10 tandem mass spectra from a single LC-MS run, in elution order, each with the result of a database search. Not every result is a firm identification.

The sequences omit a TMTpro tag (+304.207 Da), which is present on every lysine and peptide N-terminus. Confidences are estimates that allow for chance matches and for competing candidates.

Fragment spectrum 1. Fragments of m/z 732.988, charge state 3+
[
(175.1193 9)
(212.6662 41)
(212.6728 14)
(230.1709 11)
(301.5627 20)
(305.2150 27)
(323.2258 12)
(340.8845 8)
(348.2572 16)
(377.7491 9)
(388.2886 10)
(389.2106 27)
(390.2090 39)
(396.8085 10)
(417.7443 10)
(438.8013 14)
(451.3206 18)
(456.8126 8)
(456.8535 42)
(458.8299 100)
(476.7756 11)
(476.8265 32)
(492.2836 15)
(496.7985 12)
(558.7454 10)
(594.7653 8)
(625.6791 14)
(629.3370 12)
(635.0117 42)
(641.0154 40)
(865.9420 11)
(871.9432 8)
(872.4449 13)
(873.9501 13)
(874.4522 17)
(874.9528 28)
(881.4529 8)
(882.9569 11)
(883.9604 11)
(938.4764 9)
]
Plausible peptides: no reliable match

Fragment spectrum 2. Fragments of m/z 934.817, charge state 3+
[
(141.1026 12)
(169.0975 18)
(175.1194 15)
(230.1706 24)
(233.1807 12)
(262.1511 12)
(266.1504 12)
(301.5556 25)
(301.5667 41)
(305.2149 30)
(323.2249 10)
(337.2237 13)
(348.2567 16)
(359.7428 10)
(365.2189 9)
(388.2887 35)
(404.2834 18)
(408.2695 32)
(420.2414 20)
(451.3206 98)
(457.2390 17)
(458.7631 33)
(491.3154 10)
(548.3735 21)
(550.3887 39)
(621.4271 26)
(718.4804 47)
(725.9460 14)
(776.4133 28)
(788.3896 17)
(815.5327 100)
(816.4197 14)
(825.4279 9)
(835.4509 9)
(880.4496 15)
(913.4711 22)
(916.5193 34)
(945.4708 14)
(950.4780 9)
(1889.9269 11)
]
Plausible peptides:
1. VSARES[Phospho]PVSSSSGNQEPPAVK as its M+1 isotope 95%
Identified fragments:
m/z 141.10: int. PA-CO
m/z 169.10: int. PA
m/z 266.15: int. PPA
m/z 305.21: whole tag
m/z 359.74: y4++
m/z 365.22: int. PPAV
m/z 404.28: b1
m/z 408.27: y5++
m/z 451.32: y1
m/z 458.76: b6-H3PO4++
m/z 491.32: b2
m/z 550.39: y2
m/z 621.43: y3
m/z 718.48: y4
m/z 815.53: y5
m/z 816.42: b14-H3PO4++
m/z 880.45: b15-H3PO4++
m/z 916.52: b6-H3PO4

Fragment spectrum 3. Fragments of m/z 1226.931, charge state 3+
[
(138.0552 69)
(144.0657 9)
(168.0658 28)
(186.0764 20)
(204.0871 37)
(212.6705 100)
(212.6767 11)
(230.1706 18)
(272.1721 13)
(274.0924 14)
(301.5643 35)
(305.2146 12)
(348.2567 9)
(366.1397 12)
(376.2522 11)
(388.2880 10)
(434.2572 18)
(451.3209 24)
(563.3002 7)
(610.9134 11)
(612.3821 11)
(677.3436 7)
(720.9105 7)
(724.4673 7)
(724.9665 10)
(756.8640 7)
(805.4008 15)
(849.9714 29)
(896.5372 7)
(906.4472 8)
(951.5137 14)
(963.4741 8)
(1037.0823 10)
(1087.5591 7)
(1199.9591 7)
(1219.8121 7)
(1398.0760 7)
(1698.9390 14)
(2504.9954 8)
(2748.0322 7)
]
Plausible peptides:
1. EENQTGPTTT[Phospho]PS[Phospho]DTQDLDM[Oxidation]KKPR as its M+1 isotope 15%
2. EENQTGPT[Phospho]TTPS[Phospho]DTQDLDM[Oxidation]KKPR as its M+1 isotope 15%
3. EENQTGPT[Phospho]TT[Phospho]PSDTQDLDM[Oxidation]KKPR as its M+1 isotope 10%
4. EENQTGPTT[Phospho]TPS[Phospho]DTQDLDM[Oxidation]KKPR as its M+1 isotope 10%
Identified fragments, taking the likeliest candidate:
m/z 272.17: y2
m/z 305.21: whole tag
m/z 434.26: b1
m/z 563.30: b2
m/z 677.34: b3
m/z 805.40: b4
m/z 906.45: b5
m/z 963.47: b6
m/z 1219.81: y5-CH4SO

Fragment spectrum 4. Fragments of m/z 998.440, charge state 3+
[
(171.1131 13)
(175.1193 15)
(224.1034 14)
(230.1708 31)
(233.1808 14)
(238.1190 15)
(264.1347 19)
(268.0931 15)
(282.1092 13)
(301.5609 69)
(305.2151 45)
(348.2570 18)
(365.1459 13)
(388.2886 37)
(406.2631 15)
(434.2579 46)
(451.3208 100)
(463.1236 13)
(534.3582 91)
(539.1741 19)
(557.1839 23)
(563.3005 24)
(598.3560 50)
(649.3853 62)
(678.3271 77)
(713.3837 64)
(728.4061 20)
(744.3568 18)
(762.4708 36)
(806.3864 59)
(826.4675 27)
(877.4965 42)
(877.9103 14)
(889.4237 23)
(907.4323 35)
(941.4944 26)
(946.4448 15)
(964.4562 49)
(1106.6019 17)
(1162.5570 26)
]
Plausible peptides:
1. EEN[Deamidated]QT[Phospho]GPT[Phospho]TTPSDTQDLDM[Oxidation]K 90%
Identified fragments:
m/z 305.22: whole tag
m/z 406.26: a1
m/z 434.26: b1
m/z 451.32: y1
m/z 534.36: y2-CH4SO
m/z 563.30: b2
m/z 598.36: y2
m/z 649.39: y3-CH4SO
m/z 678.33: b3
m/z 713.38: y3
m/z 762.47: y4-CH4SO
m/z 806.39: b4
m/z 826.47: y4
m/z 877.50: y5-CH4SO
m/z 889.42: b5-H3PO4
m/z 941.49: y5
m/z 946.44: b6-H3PO4
m/z 1106.60: y7-CH4SO

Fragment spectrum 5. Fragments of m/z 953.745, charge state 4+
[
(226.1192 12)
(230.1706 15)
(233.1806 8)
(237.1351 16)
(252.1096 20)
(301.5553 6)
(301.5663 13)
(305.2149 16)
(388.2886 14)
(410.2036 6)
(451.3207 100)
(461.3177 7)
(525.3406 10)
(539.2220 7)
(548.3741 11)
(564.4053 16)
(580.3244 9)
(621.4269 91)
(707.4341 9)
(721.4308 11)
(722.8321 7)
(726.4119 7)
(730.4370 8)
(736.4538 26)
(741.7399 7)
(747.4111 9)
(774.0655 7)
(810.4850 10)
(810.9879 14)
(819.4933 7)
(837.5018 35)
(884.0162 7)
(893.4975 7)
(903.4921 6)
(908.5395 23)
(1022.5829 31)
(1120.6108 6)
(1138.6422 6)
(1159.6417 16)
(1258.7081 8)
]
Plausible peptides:
1. RKSS[Phospho]SSVHLM[Oxidation]EPQT[Phospho]TVVHNATDGIK as its M+1 isotope 25%
2. RKS[Phospho]SSSVHLM[Oxidation]EPQT[Phospho]TVVHNATDGIK as its M+1 isotope 20%
3. RKSS[Phospho]SSVHLM[Oxidation]EPQTT[Phospho]VVHNATDGIK as its M+1 isotope 20%
4. RKS[Phospho]SSSVHLM[Oxidation]EPQTT[Phospho]VVHNATDGIK as its M+1 isotope 15%
Identified fragments, taking the likeliest candidate:
m/z 226.12: int. PQ
m/z 237.14: int. VH
m/z 252.11: int. HN
m/z 305.21: whole tag
m/z 451.32: y1
m/z 461.32: b1
m/z 525.34: b4-H3PO4++
m/z 564.41: y2
m/z 580.32: y8++
m/z 621.43: y3
m/z 730.44: b8-H3PO4++
m/z 736.45: y4
m/z 819.49: y5-H2O
m/z 837.50: y5
m/z 908.54: y6
m/z 1022.58: y7
m/z 1159.64: y8
m/z 1258.71: y9

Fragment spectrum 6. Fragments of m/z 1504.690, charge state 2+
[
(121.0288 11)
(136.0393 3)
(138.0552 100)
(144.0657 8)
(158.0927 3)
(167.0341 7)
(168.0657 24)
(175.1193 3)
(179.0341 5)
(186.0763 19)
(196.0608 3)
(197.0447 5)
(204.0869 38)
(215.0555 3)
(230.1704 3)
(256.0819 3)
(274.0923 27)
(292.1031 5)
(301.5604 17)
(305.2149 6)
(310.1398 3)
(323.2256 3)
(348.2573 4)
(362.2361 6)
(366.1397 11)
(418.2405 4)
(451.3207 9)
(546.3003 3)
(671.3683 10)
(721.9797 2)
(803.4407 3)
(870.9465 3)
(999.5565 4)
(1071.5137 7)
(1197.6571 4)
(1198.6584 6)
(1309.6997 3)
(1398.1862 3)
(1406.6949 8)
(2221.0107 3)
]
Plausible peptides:
1. GPPDFS[Phospho]S[Phospho]DEEREPTPVLGSGASVGR as its M+1 isotope 85%
Identified fragments:
m/z 158.09: y1-NH3
m/z 175.12: y1
m/z 305.21: whole tag
m/z 362.24: b1
m/z 418.24: y4
m/z 546.30: y6
m/z 671.37: b4
m/z 803.44: y9
m/z 870.95: y17++
m/z 999.56: y11
m/z 1197.66: y13
m/z 1198.66: y13 isotope

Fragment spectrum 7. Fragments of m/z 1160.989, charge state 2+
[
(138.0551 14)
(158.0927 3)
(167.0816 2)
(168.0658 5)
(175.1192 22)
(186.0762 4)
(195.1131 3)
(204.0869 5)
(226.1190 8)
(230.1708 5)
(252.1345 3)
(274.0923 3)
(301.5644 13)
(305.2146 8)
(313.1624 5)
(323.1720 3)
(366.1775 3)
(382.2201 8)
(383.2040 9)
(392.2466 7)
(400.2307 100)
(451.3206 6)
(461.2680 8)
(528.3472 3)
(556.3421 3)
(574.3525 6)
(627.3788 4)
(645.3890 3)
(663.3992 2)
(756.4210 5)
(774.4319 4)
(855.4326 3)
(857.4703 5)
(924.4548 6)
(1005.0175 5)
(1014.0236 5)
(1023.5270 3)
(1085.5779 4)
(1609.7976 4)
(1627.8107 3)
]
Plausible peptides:
1. SS[Phospho]LAETLDS[Phospho]TGS[Phospho]LDPQR 30%
2. SS[Phospho]LAETLDS[Phospho]T[Phospho]GSLDPQR 25%
3. SS[Phospho]LAET[Phospho]LDSTGS[Phospho]LDPQR 15%
4. SS[Phospho]LAET[Phospho]LDST[Phospho]GSLDPQR 10%
Identified fragments, taking the likeliest candidate:
m/z 158.09: y1-NH3
m/z 175.12: y1
m/z 226.12: int. PQ
m/z 305.21: whole tag
m/z 382.22: y3-H2O
m/z 383.20: y3-NH3
m/z 392.25: b1
m/z 400.23: y3
m/z 461.27: b2-H3PO4
m/z 574.35: b3-H3PO4
m/z 645.39: b4-H3PO4
m/z 774.43: b5-H3PO4
m/z 855.43: y8-H3PO4

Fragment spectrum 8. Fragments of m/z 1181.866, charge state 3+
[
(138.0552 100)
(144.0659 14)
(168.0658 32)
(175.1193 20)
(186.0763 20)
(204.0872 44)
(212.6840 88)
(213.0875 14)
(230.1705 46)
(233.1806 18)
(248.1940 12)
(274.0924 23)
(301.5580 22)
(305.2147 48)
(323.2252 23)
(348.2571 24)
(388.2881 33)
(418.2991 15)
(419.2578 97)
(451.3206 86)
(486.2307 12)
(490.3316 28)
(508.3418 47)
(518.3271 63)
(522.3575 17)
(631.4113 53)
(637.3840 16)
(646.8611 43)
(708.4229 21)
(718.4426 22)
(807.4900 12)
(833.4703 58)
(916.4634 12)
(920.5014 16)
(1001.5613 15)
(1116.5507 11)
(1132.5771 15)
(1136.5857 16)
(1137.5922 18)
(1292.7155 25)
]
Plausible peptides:
1. NVLSDSVES[Phospho]S[Phospho]DDEFFDAREEVAEGK as its M+1 isotope 85%
2. NVLSDS[Phospho]VES[Phospho]SDDEFFDAREEVAEGK as its M+1 isotope 5%
3. NVLSDS[Phospho]VESS[Phospho]DDEFFDAREEVAEGK as its M+1 isotope 5%
Identified fragments, taking the likeliest candidate:
m/z 305.21: whole tag
m/z 419.26: b1
m/z 451.32: y1
m/z 486.23: int. AREE
m/z 490.33: a2
m/z 508.34: y2
m/z 518.33: b2
m/z 631.41: b3
m/z 637.38: y3
m/z 646.86: y9++
m/z 708.42: y4
m/z 718.44: b4
m/z 807.49: y5
m/z 833.47: b5
m/z 920.50: b6
m/z 1001.56: b7-H2O
m/z 1292.72: y9

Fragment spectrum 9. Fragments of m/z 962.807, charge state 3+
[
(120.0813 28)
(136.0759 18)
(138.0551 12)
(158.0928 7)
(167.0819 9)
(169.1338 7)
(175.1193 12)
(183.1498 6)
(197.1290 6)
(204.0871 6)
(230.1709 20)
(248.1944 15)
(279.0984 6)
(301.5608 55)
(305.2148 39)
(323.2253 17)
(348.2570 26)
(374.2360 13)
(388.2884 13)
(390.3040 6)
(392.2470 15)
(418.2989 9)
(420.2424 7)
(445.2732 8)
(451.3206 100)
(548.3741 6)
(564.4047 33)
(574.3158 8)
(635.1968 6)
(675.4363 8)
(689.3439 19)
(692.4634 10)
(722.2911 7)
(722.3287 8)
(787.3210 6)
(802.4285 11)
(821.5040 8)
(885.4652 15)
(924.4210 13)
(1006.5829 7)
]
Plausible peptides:
1. S[Phospho]AEDLTDGSYDDILNAEQLK as its M+1 isotope 98%
Identified fragments:
m/z 136.08: Y immonium
m/z 279.10: int. YD
m/z 305.21: whole tag
m/z 445.27: b2-H3PO4
m/z 451.32: y1
m/z 564.40: y2
m/z 574.32: b3-H3PO4
m/z 675.44: y3-NH3
m/z 689.34: b4-H3PO4
m/z 692.46: y3
m/z 787.32: b4
m/z 802.43: b5-H3PO4
m/z 821.50: y4
m/z 885.47: y13++
m/z 1006.58: y6

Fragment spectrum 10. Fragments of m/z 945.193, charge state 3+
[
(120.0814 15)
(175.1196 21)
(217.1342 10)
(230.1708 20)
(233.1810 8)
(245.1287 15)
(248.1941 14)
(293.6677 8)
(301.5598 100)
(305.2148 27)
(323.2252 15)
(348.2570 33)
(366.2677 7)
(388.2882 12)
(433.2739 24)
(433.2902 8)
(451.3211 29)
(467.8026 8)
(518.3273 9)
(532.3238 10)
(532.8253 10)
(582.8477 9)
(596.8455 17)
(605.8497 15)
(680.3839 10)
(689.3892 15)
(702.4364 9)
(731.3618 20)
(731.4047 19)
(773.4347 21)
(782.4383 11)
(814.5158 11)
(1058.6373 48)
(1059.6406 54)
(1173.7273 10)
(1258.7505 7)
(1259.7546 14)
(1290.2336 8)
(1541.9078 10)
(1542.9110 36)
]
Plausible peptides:
1. QKS[Phospho]EEPSVSLPFLQTALLR as its M+2 isotope 90%
Identified fragments:
m/z 120.08: F immonium
m/z 175.12: y1
m/z 305.21: whole tag
m/z 433.27: b1
m/z 433.29: b2++
m/z 467.80: b3-H3PO4++
m/z 532.32: b4-H3PO4++
m/z 532.83: b4-H3PO4++ isotope
m/z 596.85: b5-H3PO4++
m/z 814.52: y7
m/z 1058.64: y9
m/z 1059.64: y9 isotope
m/z 1258.75: y11
m/z 1259.75: y11 isotope
m/z 1541.91: y14
m/z 1542.91: y14 isotope

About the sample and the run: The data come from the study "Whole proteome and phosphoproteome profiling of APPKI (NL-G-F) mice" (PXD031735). The specimen is from Mus musculus. Digest: trypsin. For these measurements the instrument was Q Exactive HF and fragmentation was done by HCD.